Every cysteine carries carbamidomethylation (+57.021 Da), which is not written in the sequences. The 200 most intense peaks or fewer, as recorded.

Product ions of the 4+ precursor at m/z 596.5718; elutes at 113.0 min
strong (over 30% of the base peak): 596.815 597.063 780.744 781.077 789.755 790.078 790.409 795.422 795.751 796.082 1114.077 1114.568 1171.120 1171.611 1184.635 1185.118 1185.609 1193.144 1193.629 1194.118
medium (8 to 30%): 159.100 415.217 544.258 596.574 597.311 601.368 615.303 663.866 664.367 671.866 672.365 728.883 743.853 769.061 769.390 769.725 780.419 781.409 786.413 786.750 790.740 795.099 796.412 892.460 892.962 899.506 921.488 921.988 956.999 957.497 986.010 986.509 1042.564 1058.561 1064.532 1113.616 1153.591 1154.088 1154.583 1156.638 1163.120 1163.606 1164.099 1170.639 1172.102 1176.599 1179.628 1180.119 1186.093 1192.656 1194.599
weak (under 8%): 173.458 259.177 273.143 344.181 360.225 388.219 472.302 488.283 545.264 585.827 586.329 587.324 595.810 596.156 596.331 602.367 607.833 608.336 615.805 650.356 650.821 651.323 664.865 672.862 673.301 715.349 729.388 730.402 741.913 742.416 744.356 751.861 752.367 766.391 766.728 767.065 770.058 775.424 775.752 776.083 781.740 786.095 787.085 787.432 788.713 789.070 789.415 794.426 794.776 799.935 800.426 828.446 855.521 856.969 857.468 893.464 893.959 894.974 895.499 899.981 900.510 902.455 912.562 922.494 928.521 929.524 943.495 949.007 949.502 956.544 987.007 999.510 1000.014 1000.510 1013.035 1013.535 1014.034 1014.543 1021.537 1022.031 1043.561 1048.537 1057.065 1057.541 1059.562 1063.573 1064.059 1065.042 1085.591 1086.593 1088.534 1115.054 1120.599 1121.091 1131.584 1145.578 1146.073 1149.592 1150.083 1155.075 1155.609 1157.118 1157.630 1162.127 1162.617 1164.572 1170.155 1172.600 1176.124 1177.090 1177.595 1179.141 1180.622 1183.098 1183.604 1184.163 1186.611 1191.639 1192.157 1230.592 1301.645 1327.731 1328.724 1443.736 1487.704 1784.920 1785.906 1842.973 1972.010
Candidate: QITQLEGDRRQNLLDDLVTR (0.99)
Precursor mass error: -1.4 ppm | Measured neutral mass: 2382.258 Da
Assignments:
z1	159.100
c2	259.177
c3	360.225
z4	472.302
c4	488.283
z5	587.324
p++++	596.574
c5	601.368
c5 13C	602.367
c10++	607.833
c10++ 13C	608.336
z11++	663.866
z11++ 13C	664.367
z11++ 13C2	664.865
c11++	671.866
c11++ 13C	672.365
c11++ 13C2	672.862
c12++	728.883
c12++ 13C	729.388
c6	730.402
z12++	741.913
z12++ 13C	742.416
p+++	795.099
z15++	892.460
z15++ 13C	892.962
z15++ 13C2	893.464
z15++ 13C3	893.959
c8	902.455
z8	928.521
z8 13C	929.524
z16++	949.007
z16++ 13C	949.502
c16++	956.999
c16++ 13C	957.497
z17++	1013.035
c17++	1013.535
c17++ 13C	1014.034
c17++ 13C2	1014.543
z9	1042.564
z9 13C	1043.561
c9	1058.561
c9 13C	1059.562
z18++	1063.573
z11+H	1327.731
z11+H 13C	1328.724
z15+H	1784.920

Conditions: Sample source (organism): Mus musculus. Sample conditions: run type: fraction series; strain: C57BL/6; material: hippocampus; extract: synaptosome fraction; treatment: DSSO cross-linking; fraction: SCX fraction 18. The peptides result from digestion with trypsin. The peptide ions were fragmented by ETD; the mass spectrometer was LTQ Orbitrap Elite.